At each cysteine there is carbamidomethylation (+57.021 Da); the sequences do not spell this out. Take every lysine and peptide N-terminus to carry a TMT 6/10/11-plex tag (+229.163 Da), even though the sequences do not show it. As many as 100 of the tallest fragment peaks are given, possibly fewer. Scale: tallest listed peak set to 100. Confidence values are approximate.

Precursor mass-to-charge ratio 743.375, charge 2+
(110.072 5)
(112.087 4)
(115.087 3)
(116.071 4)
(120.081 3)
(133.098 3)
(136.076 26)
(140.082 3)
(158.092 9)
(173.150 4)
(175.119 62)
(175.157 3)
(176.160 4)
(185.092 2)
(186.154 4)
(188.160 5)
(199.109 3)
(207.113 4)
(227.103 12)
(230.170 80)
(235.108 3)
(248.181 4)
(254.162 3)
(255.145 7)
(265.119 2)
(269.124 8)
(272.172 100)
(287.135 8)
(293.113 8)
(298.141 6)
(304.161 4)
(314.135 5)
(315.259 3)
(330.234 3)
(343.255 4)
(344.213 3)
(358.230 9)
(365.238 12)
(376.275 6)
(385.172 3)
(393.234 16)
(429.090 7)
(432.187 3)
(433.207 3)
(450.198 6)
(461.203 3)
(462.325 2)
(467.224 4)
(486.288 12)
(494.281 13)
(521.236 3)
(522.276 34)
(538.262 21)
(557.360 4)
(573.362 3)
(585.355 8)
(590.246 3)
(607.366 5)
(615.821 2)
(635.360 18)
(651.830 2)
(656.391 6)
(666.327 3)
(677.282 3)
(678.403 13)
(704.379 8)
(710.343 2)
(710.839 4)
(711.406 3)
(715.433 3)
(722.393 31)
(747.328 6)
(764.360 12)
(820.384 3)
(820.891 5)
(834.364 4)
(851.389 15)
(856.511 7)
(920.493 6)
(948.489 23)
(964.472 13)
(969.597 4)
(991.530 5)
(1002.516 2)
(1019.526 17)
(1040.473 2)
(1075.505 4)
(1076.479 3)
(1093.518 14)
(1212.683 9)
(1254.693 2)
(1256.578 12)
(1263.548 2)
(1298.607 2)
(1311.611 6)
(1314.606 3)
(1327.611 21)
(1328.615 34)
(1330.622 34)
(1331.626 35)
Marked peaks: y1 +R 175.119, y2 +E 304.161, y3 +Y 467.224, y4 +A 538.262, y6 +PE 764.360, y7 +S 851.389, y8 +I 964.472, y9 +E 1093.518, b1 +Y 393.234, b2 +E 522.276, b3 +I 635.360, b4 +S 722.393, b6 +PE 948.489, b7 +A 1019.526, y1-NH3 158.092, y2-NH3 287.135, y3-NH3 450.198, y4-NH3 521.236, y6-NH3 747.328, y7-NH3 834.364, y9-H2O 1075.505, b4-H2O 704.379, a1 365.238, a2 494.281, a3 607.366, a6 920.493, a7 991.530, internal PEA 298.141, internal SPE 314.135, internal SPEA 385.172, internal PEAY 461.203, internal PEAYE 590.246, imm R-NH3 112.087, imm Y 136.076, cleaved tag 230.170
Best candidate: YEISPEAYER
Estimated confidence: almost certain
Alternatives: n/a
Calculated mass: 1484.7350 Da
Bonds covered: 8 of 9
Stretches of unproven order: P5-E6

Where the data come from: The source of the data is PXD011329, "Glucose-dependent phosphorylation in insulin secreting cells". The sample originates from Rattus norvegicus. Experimental condition: strain: INS-1E; material: cell lysate; medium: Krebs-Ringer bicarbonate HEPES buffer; multiplexed conditions: high glucose 16.7 mM and low glucose 2.5 mM at 5, 30 and 60 min. Proteolytic enzyme: trypsin. These spectra were measured on LTQ Orbitrap Elite.